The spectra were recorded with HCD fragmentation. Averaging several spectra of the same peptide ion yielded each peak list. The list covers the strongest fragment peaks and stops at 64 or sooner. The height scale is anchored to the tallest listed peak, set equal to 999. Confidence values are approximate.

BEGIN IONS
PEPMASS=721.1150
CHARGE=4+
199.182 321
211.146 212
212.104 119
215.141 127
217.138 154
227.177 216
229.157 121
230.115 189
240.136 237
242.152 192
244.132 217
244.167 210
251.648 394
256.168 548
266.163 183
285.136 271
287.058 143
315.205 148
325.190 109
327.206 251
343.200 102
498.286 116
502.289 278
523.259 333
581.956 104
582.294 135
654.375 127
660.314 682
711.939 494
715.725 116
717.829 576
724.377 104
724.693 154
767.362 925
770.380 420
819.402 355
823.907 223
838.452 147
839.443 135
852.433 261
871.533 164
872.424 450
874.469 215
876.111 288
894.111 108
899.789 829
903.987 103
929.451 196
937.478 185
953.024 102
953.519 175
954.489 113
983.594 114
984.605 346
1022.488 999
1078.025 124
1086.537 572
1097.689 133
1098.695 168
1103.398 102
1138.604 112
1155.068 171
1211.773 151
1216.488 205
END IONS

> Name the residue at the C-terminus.
It is arginine (R).

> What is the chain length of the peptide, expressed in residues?
26 residues.

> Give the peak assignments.
mz,ion
211.15,PL internal
212.10,NP internal
242.15,AAV internal
251.65,y4++
256.17,b3
266.16,HK internal
285.14,FH internal
325.19,NPL internal
327.21,b4
502.29,y4
581.96,y15+++
582.29,y15+++ 13C
660.31,y11++
717.83,y12++
724.69,y19+++
767.36,y13++
770.38,y20+++
819.40,y21+++
823.91,y14++
852.43,y22+++
876.11,y23+++
899.79,y24+++
929.45,y16++
937.48,y25+++
1022.49,y18++
1078.03,y19-NH3++
1086.54,y19++
1138.60,b11
1155.07,y20++

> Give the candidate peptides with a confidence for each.
AIAAVFHKGENPLVDSYSAFFDNGRR, confident

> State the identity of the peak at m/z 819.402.
The ion observed at m/z 819.402 is y21+++. It represents the last 21 residues (FHKGENPLVDSYSAFFDNGRR), charge 3+.